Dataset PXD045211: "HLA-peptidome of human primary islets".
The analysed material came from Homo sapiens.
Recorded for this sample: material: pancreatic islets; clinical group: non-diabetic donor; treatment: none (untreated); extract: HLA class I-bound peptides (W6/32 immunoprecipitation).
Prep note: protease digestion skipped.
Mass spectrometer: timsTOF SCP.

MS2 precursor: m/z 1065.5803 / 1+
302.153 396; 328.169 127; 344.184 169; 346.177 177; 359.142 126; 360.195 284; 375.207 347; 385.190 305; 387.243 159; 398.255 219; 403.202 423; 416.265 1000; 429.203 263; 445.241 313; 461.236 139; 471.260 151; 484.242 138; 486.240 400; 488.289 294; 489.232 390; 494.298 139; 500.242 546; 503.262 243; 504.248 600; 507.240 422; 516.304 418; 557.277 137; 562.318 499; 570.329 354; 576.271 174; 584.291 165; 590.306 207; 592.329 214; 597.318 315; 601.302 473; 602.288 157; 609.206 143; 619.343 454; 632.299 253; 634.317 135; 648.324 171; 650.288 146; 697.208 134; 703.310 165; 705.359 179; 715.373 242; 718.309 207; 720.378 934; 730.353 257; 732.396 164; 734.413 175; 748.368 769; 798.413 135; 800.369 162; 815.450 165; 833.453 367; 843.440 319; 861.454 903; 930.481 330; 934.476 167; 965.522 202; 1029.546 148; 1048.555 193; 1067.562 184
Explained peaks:
- y5, 562.318
- y6, 619.343
- y7, 720.378
- b3, 346.177
- b5, 504.248
- b6, 601.302
- b7, 748.368
- b8, 861.454
- b5-18, 486.240
- b7-18, 730.353
- b8-18, 843.440
- b9-18, 930.481
- a8, 833.453
- p-17, 1048.555
- GPF internal, 302.153
- PFTG internal, 403.202
- PFIS internal, 445.241
What it could be:
1. TPFTGPFISV (very high)
Monoisotopic mass: 1064.5542 Da; Precursor mass error: +17.6 ppm; Matched intensity: 42%; Bonds covered: 6 of 9; Protein match: FHF complex subunit HOOK-interacting protein 1A (FHIP1A, Q05DH4); Residues: 847-856; Measured neutral mass: 1064.573 Da